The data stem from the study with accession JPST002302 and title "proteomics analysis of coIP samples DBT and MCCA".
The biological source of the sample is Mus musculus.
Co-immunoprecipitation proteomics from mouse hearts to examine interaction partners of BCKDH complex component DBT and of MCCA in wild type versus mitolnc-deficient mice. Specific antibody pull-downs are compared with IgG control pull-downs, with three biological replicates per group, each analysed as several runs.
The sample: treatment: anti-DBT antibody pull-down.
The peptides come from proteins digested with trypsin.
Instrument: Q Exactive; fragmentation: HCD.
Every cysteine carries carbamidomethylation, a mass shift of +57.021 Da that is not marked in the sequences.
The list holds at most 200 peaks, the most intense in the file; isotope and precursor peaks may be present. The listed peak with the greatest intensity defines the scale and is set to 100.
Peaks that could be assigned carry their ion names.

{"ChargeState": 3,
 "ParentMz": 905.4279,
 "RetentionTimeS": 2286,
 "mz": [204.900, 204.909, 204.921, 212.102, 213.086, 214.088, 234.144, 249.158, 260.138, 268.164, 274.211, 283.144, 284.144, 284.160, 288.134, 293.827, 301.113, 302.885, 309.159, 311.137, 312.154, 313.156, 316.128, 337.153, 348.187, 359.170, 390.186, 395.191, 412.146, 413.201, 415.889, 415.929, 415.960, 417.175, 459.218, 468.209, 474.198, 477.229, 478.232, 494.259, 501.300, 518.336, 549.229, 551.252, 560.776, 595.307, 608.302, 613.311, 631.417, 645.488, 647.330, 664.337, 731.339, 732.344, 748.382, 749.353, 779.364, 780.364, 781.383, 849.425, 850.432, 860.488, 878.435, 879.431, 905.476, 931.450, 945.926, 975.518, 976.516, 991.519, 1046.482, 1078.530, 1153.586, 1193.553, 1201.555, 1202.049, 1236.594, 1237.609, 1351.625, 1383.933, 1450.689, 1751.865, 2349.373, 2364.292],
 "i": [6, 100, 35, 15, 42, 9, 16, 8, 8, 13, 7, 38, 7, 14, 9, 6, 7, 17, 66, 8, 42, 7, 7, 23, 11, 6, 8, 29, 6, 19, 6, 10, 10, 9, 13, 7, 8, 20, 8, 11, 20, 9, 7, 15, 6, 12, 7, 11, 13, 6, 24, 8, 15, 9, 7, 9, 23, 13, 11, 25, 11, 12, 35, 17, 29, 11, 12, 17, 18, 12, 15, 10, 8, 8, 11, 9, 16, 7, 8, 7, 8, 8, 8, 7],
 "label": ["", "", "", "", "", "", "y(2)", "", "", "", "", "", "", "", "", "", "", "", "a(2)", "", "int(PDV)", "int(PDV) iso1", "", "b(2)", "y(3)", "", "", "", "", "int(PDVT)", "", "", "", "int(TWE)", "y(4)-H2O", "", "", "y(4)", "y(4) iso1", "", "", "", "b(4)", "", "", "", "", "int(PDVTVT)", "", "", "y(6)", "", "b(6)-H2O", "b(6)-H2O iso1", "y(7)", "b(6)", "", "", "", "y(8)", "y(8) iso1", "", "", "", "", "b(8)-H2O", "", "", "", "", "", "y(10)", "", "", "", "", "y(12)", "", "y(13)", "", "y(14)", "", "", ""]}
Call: (+26)-YFPDVTVTWEVDGTTQTTGIENSK
Match confidence: fair
Runners-up: none close
Observed mass: 2713.262 Da